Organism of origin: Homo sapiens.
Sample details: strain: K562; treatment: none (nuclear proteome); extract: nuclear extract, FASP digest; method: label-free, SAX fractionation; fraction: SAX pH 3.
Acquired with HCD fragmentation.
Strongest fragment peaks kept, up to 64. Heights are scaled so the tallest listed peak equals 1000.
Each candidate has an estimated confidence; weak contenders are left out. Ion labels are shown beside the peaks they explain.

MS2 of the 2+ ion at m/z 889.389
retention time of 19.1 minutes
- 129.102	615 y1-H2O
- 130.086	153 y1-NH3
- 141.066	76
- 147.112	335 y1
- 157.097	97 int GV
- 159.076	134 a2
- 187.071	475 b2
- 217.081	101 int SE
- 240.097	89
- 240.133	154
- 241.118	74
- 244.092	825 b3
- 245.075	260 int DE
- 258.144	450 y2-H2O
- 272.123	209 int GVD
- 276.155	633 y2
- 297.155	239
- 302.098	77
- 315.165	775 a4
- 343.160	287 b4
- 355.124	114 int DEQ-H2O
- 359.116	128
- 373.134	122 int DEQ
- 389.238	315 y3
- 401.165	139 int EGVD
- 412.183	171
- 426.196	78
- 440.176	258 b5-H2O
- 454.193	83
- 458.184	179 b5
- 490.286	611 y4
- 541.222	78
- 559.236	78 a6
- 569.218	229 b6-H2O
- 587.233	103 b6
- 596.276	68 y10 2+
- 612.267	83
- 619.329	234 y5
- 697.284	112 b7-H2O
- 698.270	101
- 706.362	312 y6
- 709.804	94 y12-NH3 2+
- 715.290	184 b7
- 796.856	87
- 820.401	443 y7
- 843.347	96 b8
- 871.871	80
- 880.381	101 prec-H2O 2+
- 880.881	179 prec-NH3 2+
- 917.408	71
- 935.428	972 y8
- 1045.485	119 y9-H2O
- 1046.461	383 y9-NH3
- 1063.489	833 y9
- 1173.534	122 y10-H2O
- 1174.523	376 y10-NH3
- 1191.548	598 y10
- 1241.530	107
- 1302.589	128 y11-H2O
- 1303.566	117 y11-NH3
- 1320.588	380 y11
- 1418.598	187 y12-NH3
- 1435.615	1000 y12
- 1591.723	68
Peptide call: GEGVDEQQDNSETIEK (prob. 99%)
Monoisotopic mass: 1776.7650 Da; Share of listed intensity explained: 89%; Cleavages seen: 14 of 15; Order not fixed by the main ion series: G1-E2